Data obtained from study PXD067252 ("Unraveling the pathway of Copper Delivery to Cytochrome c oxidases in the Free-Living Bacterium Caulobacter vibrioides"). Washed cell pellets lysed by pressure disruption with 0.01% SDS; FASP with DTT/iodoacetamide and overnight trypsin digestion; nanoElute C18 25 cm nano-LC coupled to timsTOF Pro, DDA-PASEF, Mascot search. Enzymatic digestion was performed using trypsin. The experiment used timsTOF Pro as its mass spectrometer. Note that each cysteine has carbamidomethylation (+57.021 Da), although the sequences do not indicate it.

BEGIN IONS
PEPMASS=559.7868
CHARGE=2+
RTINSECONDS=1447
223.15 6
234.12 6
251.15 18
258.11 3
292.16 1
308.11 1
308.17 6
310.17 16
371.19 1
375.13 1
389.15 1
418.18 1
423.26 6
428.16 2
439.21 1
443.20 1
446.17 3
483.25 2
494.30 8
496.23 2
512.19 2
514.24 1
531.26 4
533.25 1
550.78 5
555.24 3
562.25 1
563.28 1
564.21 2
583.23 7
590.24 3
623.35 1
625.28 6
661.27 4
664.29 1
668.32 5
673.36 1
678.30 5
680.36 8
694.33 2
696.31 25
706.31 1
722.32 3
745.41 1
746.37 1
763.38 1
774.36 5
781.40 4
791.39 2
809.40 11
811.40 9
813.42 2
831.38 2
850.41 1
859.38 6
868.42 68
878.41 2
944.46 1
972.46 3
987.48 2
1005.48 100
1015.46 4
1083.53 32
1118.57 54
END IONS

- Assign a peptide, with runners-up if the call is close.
  LHGMGEALYK, probability 99%

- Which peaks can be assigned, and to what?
  223.15 (a2), 251.15 (b2), 258.11 (GEA internal), 292.16 (y2-H2O), 308.17 (b3), 310.17 (y2), 371.19 (GEAL internal), 375.13 (GMGE internal), 389.15 (MGEA internal), 423.26 (y3), 439.21 (b4), 494.30 (y4), 496.23 (b5), 550.78 (precursor-H2O++), 623.35 (y5), 625.28 (b6), 668.32 (a7), 678.30 (b7-H2O), 680.36 (y6), 696.31 (b7), 781.40 (a8), 791.39 (b8-H2O), 809.40 (b8), 811.40 (y7), 850.41 (y8-H2O), 868.42 (y8), 944.46 (a9), 972.46 (b9), 987.48 (y9-H2O), 1005.48 (y9), 1118.57 (precursor)

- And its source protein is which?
  Bifunctional protein PutA (putA, A0A0H3C5Q1), residues 419 to 428.

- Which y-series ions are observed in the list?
  y2, y3, y4, y5, y6, y7, y8 and y9.

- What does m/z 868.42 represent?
  Peak at m/z 868.42, assigned y8: the last 8 residues (GMGEALYK), charge 1+.

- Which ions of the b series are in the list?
  b2, b3, b4, b5, b6, b7, b8 and b9.